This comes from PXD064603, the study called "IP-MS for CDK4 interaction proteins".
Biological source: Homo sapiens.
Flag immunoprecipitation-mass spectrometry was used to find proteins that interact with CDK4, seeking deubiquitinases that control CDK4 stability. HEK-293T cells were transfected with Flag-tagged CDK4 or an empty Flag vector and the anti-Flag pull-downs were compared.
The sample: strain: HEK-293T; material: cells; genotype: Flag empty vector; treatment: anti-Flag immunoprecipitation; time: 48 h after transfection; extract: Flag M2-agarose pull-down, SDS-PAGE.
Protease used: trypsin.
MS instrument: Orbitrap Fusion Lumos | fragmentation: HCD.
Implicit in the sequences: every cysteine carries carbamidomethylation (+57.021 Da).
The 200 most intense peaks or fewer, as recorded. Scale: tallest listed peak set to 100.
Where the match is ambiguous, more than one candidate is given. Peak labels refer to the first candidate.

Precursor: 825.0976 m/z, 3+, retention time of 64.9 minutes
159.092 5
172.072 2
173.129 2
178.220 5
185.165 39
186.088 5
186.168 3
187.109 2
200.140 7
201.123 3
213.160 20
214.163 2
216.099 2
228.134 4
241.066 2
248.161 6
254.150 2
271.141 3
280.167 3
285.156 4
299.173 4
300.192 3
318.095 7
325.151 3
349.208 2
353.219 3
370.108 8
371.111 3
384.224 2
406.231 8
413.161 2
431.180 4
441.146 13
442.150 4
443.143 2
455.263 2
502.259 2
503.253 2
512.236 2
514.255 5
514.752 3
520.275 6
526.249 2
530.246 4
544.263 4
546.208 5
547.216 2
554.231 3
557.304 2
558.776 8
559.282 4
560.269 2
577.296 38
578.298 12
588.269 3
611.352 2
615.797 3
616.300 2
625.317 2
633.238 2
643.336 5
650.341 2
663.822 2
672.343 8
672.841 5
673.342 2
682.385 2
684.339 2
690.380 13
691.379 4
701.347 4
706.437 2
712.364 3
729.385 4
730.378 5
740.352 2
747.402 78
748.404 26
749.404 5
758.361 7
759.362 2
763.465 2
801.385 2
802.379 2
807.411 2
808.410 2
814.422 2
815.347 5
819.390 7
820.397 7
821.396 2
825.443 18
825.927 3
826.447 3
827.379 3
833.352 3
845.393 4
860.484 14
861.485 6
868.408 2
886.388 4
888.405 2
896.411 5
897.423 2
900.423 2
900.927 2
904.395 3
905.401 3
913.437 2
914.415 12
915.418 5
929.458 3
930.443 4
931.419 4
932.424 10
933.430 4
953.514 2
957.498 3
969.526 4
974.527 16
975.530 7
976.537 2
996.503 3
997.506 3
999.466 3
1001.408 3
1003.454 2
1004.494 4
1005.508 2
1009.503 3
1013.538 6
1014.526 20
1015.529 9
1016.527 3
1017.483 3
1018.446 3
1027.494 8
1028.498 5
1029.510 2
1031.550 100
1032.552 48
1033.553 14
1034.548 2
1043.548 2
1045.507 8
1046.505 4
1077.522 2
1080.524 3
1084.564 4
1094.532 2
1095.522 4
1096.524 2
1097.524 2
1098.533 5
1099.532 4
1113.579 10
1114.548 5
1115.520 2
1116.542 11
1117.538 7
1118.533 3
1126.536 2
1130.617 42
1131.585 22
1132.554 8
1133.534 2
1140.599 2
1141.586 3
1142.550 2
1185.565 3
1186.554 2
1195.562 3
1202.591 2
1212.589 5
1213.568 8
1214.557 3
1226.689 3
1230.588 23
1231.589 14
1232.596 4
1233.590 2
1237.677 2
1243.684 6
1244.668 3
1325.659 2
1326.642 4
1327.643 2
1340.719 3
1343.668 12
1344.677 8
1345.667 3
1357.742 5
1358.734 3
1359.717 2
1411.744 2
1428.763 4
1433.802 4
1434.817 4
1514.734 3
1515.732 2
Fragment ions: internal GN (172.07) | internal SL-CO (173.13) | a2 (185.17) | internal AN (186.09) | a2 M+1 (186.17) | internal VS (187.11) | internal NL-CO (200.14) | internal SL (201.12) | b2 (213.16) | b2 M+1 (214.16) | internal NL (228.13) | y2 (248.16) | internal VGN (271.14) | internal GNL (285.16) | internal LAN (299.17) | b3 (300.19) | internal SDD (318.10) | y3 (349.21) | internal NLVG (384.22) | y4 (406.23) | internal SDDL (431.18) | y5-H2O (502.26) | b5-H2O (512.24) | y5 (520.28) | b5 (530.25) | y12-NH3^2+ (557.30) | y6-NH3 (560.27) | y6 (577.30) | y6 M+1 (578.30) | b6-H2O (625.32) | b6 (643.34) | y7 (690.38) | y7 M+1 (691.38) | y8-H2O (729.39) | y8-NH3 (730.38) | b7-H2O (740.35) | y8 (747.40) | y8 M+1 (748.40) | y8 M+2 (749.40) | b7 (758.36) | b7 M+1 (759.36) | b8-H2O (827.38) | b8 (845.39) | y9 (860.48) | y9 M+1 (861.49) | b9-H2O (914.42) | b9-H2O M+1 (915.42) | b9 (932.42) | b9 M+1 (933.43) | y10-NH3 (957.50) | y10 (974.53) | y10 M+1 (975.53) | y10 M+2 (976.54) | y11-H2O (1013.54) | y11-NH3 (1014.53) | y11-NH3 M+1 (1015.53) | y11-NH3 M+2 (1016.53) | b10-H2O (1027.49) | b10-H2O M+1 (1028.50) | b10-H2O M+2 (1029.51) | y11 (1031.55) | y11 M+1 (1032.55) | y11 M+2 (1033.55) | y11 M+3 (1034.55) | b10 (1045.51) | b10 M+1 (1046.51) | b11-H2O (1098.53) | b11-H2O M+1 (1099.53) | b11 (1116.54) | b11 M+1 (1117.54) | b11 M+2 (1118.53) | y12 (1130.62) | a12 (1202.59) | b12-NH3 (1213.57) | b12 (1230.59) | b12 M+1 (1231.59) | b12 M+2 (1232.60) | b12 M+3 (1233.59) | b13-H2O (1325.66) | b13-NH3 (1326.64) | b13-NH3 M+1 (1327.64) | y14-NH3 (1340.72) | b13 (1343.67) | b13 M+1 (1344.68) | y14 (1357.74) | y14 M+1 (1358.73) | y15-NH3 (1411.74)
ID: LVSDDLDSSLANLVGNLGIGNGTTK
Reliability: confident
Mods: none
Chemical formula: C104H177N29O40
Intensity explained: 67%
Backbone bonds with an ion: 21 of 24
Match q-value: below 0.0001
From protein: Phosphatidylinositol-binding clathrin assembly protein (PICALM, Q13492)
Residues: 535-559
Species: Homo sapiens
Order not fixed by the main ion series: L1-V2, T24-K25